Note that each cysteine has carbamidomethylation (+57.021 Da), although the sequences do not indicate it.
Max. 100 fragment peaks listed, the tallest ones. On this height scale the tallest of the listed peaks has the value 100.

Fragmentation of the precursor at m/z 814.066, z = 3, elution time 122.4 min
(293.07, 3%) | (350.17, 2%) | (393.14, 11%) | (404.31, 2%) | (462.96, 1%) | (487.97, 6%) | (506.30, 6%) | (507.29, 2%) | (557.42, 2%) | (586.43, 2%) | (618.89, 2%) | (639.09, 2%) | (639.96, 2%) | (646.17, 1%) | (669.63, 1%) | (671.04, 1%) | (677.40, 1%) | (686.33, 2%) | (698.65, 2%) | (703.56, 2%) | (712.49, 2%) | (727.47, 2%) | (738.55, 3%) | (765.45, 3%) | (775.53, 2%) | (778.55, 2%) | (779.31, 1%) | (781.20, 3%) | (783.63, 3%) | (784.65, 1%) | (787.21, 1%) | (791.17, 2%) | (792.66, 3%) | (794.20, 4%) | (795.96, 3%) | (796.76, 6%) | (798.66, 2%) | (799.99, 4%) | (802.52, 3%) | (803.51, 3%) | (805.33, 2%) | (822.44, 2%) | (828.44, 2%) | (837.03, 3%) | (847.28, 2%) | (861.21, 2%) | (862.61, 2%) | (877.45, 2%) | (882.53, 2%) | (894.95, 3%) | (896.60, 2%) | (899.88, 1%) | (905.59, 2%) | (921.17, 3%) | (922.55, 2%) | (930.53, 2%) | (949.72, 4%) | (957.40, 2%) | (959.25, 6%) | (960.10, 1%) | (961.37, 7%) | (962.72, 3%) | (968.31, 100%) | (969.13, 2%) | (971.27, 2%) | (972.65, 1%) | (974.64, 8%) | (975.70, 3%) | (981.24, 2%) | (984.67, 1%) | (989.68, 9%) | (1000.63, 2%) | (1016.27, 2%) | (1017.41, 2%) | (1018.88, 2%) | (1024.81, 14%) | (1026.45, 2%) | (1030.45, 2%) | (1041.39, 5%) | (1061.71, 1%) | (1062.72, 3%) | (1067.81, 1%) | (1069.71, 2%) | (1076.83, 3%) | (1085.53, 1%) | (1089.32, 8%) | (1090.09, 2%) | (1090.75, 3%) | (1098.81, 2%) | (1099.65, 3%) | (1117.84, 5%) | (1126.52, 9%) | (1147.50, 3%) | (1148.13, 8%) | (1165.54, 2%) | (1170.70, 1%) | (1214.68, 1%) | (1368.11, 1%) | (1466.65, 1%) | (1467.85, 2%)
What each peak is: 393.14: b3, 506.30: b4, 507.29: b4 13C, 962.72: b17++, 968.31: y18++, 974.64: y9, 975.70: y9 13C, 1024.81: y19++, 1062.72: b19++
Plausible peptides:
1. [Carbamyl]-GYEIPIVHVNADDPEACLSAVK (good)
PTMs: carbamylation on the N-terminus
Elemental formula: C106H166N28O36S
Calculated monoisotopic mass: 2439.1740 Da
Share of listed intensity explained: 39%
Bonds covered: 5 of 21
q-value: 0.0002
Species: Bacillus subtilis
Neutral mass: 2439.176 Da

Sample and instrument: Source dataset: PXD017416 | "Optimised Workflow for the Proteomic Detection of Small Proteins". The sample material stems from Bacillus subtilis subsp. subtilis str. 168. Recorded for this sample: strain: 168 trp+; material: cells; extract: Lys-C digest; method: LTQ Orbitrap Elite, CID. Fragmentation: CID. Fragments were measured at unit resolution, so match them within 0.5 m/z.